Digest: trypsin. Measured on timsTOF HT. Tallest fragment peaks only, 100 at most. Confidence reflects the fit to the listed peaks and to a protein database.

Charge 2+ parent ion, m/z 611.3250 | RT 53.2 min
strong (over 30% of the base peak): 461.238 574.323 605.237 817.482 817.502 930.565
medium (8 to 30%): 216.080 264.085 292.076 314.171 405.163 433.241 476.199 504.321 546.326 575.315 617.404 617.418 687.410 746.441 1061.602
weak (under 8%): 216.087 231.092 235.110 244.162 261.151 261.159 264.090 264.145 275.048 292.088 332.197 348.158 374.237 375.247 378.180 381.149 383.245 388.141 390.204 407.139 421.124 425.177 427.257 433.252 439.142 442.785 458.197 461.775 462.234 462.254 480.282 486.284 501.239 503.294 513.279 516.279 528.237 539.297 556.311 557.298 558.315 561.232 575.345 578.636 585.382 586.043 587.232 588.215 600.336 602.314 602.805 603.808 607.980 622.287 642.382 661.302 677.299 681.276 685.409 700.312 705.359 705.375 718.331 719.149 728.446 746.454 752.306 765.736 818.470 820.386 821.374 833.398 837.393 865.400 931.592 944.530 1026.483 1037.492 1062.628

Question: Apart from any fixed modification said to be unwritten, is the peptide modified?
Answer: Yes. Modification(s): carbamidomethylation on C1.

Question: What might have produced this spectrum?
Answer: {"C[+57.0215]MIAEIFLPK": "very high"}

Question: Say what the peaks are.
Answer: [(244.162, "y2"), (504.321, "y4"), (617.404, "y5"), (746.441, "y6"), (817.482, "y7"), (930.565, "y8"), (1061.602, "y9"), (292.076, "b2"), (405.163, "b3"), (476.199, "b4"), (605.237, "b5"), (718.331, "b6"), (865.400, "b7"), (728.446, "y6-18"), (458.197, "b4-18"), (587.232, "b5-18"), (700.312, "b6-18"), (264.085, "a2"), (602.314, "parent-18^2+"), (602.805, "parent-17^2+"), (261.159, "internal IF"), (314.171, "internal IAE"), (390.204, "internal EIF"), (427.257, "internal IAEI"), (461.238, "internal AEIF")]

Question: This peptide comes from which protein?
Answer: Amidinotransferase (D1631_01210, A0A3M7TBE3), residues 297 to 306; it is shared, with other genes numbering 1.

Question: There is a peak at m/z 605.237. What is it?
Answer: m/z 605.237 is labelled b5, which refers to the first 5 residues (CMIAE), charge 1+.